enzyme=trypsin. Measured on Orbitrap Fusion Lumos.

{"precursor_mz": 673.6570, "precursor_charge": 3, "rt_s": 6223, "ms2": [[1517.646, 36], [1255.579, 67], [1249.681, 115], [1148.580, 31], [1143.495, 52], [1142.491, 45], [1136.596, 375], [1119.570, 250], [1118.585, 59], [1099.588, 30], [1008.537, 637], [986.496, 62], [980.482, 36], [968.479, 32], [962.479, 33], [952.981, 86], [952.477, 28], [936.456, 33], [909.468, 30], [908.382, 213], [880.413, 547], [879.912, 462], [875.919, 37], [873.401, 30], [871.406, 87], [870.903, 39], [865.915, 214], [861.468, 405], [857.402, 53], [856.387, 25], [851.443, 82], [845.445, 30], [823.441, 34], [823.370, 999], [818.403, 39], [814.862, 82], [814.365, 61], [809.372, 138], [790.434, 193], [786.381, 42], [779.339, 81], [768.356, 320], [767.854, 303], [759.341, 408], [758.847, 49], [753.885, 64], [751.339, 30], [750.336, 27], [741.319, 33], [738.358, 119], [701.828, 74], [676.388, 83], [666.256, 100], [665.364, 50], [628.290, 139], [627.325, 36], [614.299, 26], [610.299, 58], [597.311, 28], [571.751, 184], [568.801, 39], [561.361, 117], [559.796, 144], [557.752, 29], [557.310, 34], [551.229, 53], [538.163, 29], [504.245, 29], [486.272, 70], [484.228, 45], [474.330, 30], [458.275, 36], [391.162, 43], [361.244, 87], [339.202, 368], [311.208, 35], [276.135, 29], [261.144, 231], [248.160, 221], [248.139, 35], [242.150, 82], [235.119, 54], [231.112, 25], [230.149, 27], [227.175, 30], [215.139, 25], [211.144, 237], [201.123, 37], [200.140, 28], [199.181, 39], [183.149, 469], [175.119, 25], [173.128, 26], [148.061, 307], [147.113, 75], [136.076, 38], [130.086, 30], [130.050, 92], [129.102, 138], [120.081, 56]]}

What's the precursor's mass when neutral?
Multiplying (m/z − 1.00728) by 3 gives a neutral mass of 2017.949 Da.

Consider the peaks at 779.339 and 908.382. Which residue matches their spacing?
Gap: 129.043 | Match: glutamate (E) | Residue mass: 129.043

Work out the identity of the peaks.
b13++ = 823.370, b14++ 13C = 880.413, b14++ = 879.912, b12++ = 759.341, y1+ = 148.061, y2+ = 261.144, y14++ = 865.915, b7+ = 908.382, b9++ = 571.751, b10++ = 628.290, int. PHIFDQ = 738.358, b5+ = 666.256, y1-H2O+ = 130.050, b14-NH3++ = 871.406, b13-NH3++ = 814.862, b6+ = 779.339, b11++ = 701.828, b10+ = 1255.579, b13-H2O++ = 814.365, int. PHIFD = 610.299, immonium F = 120.081, y14-NH3++ = 857.402, b4+ = 551.229, b9+ 13C = 1143.495, b9+ = 1142.491, int. FDQ = 391.162, b14-H2O++ = 870.903, b15++ = 936.456, a6+ = 751.339, int. IFDQ = 504.245, int. C[Carbamidomethyl]FDD = 538.163, b12-H2O++ = 750.336

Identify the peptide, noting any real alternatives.
KC[Carbamidomethyl]FDDIEPHIFDQLIE
Reliability: 99%

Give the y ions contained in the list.
y1, y2 and y14.

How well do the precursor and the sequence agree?
The calculated m/z comes out at 673.6558, for an error of +1.8 ppm.

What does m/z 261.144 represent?
What appears at m/z 261.144 is y2+, namely the last 2 residues (IE), charge 1+.